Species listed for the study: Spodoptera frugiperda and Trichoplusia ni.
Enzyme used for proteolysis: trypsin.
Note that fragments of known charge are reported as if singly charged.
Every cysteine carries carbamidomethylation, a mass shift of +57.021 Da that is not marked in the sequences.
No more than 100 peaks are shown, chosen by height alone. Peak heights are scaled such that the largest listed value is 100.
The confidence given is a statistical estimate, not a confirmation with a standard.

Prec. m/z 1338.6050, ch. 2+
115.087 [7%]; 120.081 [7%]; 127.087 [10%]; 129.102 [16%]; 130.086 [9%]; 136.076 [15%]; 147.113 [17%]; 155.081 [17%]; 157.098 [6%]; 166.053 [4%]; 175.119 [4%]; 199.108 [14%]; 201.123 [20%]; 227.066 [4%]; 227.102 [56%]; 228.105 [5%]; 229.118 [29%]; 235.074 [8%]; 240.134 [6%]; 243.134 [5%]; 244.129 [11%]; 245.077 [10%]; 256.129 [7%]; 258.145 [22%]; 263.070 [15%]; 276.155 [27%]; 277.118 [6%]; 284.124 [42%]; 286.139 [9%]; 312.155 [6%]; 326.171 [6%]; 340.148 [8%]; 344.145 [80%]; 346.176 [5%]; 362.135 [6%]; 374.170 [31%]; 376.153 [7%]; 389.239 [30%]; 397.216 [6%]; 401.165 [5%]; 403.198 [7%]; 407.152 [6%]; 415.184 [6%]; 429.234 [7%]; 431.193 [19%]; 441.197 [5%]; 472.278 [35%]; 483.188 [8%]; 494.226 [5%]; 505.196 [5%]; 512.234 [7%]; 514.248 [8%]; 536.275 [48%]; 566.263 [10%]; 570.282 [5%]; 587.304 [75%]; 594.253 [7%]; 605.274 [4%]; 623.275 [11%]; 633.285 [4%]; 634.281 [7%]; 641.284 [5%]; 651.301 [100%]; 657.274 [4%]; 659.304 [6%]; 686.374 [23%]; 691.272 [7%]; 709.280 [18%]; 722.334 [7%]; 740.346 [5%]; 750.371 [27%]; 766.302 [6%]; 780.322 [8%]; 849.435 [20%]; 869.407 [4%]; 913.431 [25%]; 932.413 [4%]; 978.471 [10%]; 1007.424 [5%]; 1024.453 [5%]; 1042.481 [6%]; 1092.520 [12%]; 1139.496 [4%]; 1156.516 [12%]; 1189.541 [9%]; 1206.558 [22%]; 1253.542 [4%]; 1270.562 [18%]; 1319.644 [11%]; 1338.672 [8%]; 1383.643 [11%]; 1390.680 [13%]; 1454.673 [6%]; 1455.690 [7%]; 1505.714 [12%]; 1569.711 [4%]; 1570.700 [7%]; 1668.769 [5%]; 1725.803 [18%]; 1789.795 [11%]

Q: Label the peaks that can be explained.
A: 147.113 (y1 +K); 276.155 (y2 +E); 389.239 (y3 +I); 536.275 (y4 +M[Oxidation]); 651.301 (y5 +N[Deamidated]); 750.371 (y6 +V); 913.431 (y7 +Y); 1042.481 (y8 +E); 1156.516 (y9 +N); 1270.562 (y10 +N); 1383.643 (y11 +L); 1454.673 (y12 +A); 1569.711 (y13 +D); 1789.795 (y15 +GY); 229.118 (b2 +VE); 344.145 (b3 +D); 514.248 (b5 +LG); 740.346 (b7 +PE); 129.102 (y1-H2O); 130.086 (y1-NH3); 258.145 (y2-H2O); 472.278 (y4-CH4SO); 587.304 (y5-CH4SO); 633.285 (y5-H2O); 634.281 (y5-NH3); 686.374 (y6-CH4SO); 849.435 (y7-CH4SO); 1092.520 (y9-CH4SO); 1139.496 (y9-NH3); 1206.558 (y10-CH4SO); 1253.542 (y10-NH3); 1319.644 (y11-CH4SO); 1390.680 (y12-CH4SO); 1505.714 (y13-CH4SO); 1668.769 (y14-CH4SO); 1725.803 (y15-CH4SO); 722.334 (b7-H2O); 869.407 (b8-H2O); 201.123 (a2); 127.087 (GP-CO internal); 155.081 (GP internal); 199.108 (PE-CO internal); 227.066 (ED-H2O internal); 227.102 (PE internal); 235.074 (N[Deamidated]M[Oxidation]-CO internal); 243.134 (IE internal); 245.077 (ED internal); 263.070 (N[Deamidated]M[Oxidation] internal); 277.118 (EF internal); 284.124 (GPE internal); 286.139 (DLG internal); 362.135 (VN[Deamidated]M[Oxidation] internal); 374.170 (PEF internal); 376.153 (N[Deamidated]M[Oxidation]I internal); 415.184 (EDLG internal); 431.193 (GPEF internal); 483.188 (FGYD internal); 505.196 (N[Deamidated]M[Oxidation]IE internal); 594.253 (PEFGY internal); 709.280 (PEFGYD internal); 120.081 (Imm-F); 136.076 (Imm-Y); 228.105 (PE internal iso1)

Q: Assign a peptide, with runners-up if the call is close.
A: VEDLGPEFGYDALNNEYVN[Deamidated]M[Oxidation]IEK (0.99)

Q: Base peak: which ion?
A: The peak at m/z 651.301 is the ion y5, which here means the last 5 residues (NMIEK), charge 1+.

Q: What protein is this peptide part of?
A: Heat shock protein 60 (Hsp60, A0A2H1WYZ7, Spodoptera frugiperda), residues 492 to 514 (shared; other genes: 2).

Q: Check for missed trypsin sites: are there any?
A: There are none.